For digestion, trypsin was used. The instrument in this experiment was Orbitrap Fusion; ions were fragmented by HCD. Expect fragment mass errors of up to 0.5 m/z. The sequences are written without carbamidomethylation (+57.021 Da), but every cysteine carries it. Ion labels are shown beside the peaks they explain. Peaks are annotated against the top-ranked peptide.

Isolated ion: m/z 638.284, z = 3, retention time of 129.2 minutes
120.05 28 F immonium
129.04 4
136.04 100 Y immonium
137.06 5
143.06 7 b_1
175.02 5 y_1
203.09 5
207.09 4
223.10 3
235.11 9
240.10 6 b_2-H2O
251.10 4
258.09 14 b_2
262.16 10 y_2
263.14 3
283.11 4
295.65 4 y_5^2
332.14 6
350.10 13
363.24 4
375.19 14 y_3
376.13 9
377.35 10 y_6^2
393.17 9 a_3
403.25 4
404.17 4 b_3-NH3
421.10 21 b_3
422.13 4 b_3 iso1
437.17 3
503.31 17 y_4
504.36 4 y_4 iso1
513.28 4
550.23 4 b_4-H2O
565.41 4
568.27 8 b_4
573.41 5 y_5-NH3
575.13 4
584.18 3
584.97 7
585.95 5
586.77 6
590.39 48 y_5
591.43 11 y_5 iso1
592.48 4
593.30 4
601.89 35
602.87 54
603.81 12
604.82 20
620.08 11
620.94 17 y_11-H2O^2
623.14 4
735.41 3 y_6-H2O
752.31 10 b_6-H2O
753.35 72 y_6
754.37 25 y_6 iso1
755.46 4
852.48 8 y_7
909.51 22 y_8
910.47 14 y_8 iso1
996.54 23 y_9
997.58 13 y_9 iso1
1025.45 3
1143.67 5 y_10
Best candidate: [Formyl]-NDYFSDFSGVYSQISR - strong, 85%; or something unlisted - very weak, 15%
Modified residues: formylation on the N-terminus | Monoisotopic mass: 1911.8275 Da | Residues the ladder does not order: S5-D6